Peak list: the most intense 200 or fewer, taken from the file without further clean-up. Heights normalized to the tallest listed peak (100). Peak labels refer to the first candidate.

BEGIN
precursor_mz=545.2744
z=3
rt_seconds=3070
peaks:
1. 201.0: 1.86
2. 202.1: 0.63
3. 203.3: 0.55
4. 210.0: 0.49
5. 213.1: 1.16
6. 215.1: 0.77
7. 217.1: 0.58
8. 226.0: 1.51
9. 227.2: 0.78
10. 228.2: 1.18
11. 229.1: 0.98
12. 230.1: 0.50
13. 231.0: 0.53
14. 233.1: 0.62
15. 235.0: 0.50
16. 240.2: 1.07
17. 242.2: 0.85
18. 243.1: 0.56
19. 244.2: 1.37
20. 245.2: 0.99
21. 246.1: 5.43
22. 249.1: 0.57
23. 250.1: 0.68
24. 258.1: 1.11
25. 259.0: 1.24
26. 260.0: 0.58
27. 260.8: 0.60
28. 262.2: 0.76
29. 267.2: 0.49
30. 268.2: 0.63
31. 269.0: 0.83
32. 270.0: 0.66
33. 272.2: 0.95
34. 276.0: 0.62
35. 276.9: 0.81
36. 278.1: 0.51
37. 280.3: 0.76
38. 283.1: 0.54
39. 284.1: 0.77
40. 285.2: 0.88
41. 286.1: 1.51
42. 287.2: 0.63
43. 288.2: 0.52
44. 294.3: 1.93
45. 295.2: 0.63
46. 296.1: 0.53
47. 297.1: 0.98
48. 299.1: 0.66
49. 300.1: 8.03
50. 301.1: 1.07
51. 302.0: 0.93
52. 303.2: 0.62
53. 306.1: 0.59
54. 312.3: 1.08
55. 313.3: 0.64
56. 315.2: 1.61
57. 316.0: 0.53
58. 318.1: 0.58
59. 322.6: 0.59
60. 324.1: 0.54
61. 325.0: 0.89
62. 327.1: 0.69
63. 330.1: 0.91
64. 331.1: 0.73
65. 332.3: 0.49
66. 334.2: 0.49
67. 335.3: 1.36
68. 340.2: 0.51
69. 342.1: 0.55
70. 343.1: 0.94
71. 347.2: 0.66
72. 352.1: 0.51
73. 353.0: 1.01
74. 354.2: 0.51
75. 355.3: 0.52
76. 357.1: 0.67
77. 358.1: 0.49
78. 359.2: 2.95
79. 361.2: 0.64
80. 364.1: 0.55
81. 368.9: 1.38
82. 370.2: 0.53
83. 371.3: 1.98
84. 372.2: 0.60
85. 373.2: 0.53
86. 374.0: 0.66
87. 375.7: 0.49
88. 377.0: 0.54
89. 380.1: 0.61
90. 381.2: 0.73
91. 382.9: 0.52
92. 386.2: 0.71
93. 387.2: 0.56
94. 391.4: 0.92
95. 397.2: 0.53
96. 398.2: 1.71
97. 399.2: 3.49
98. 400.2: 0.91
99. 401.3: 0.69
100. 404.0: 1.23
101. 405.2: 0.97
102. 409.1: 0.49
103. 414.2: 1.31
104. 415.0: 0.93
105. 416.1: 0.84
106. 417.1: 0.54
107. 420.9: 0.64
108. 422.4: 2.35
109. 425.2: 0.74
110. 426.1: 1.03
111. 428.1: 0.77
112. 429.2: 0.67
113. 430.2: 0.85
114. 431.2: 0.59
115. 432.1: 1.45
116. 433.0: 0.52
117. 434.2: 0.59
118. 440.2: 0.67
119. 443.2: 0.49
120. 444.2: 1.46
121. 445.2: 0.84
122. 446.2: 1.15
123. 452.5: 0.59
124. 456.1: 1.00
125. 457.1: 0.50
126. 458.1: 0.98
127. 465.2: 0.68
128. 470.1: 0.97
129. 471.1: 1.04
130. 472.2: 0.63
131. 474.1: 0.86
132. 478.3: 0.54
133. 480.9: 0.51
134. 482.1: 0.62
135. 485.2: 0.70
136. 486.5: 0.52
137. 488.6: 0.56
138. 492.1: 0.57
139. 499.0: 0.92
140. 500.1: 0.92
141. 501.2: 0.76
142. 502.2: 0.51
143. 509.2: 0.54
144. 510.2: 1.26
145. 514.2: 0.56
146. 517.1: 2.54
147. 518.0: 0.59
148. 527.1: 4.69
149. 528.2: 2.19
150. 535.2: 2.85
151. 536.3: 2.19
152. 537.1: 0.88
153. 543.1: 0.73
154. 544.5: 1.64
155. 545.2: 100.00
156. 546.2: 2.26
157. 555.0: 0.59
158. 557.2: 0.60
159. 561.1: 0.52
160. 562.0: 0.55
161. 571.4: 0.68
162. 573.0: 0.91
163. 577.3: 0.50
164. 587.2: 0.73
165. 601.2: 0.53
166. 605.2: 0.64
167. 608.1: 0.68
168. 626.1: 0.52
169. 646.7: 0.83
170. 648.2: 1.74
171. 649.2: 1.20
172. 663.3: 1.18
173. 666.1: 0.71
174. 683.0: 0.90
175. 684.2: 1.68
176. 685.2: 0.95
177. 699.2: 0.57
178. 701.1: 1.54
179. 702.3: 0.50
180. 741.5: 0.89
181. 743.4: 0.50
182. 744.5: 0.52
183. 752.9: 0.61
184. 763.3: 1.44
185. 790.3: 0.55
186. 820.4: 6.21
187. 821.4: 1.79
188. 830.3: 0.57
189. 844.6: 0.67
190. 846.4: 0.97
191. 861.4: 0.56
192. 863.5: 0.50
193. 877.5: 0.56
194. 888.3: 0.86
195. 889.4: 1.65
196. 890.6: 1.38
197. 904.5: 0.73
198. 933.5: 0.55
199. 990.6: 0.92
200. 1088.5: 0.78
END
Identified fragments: 244.2: b2, 294.3: y2, 315.2: b3, 422.4: y3, 444.2: b4, 535.2: y4, 701.1: b7, 702.3: b7+i, 820.4: y7, 821.4: y7+i, 933.5: y8, 990.6: y9
Proposed peptide: ENAEEAGLGDLIQFK
ID confidence: near certain
Other candidates: nothing close
Formula: C71H112N18O26
Calculated monoisotopic mass: 1632.7995 Da
Matched intensity: 8%
Bond coverage: 9 of 14
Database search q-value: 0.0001
From protein: Putative RNA methyltransferase YpsC (ypsC, P50840)
Residues: 271-285
Taxon: Bacillus subtilis
Order not shown by the fragments: E1-N2, E5-A6, G9-L11, F14-K15

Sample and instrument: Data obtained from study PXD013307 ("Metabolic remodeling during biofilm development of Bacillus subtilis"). Taxon: Bacillus subtilis subsp. subtilis NCIB 3610 = ATCC 6051 = DSM 10. Conditions of this sample: strain: NCIB 3610; material: pellicle biofilm cells; time: 28 h. The protease used was trypsin. These are HCD spectra. Fragment m/z values are accurate only to about 0.5.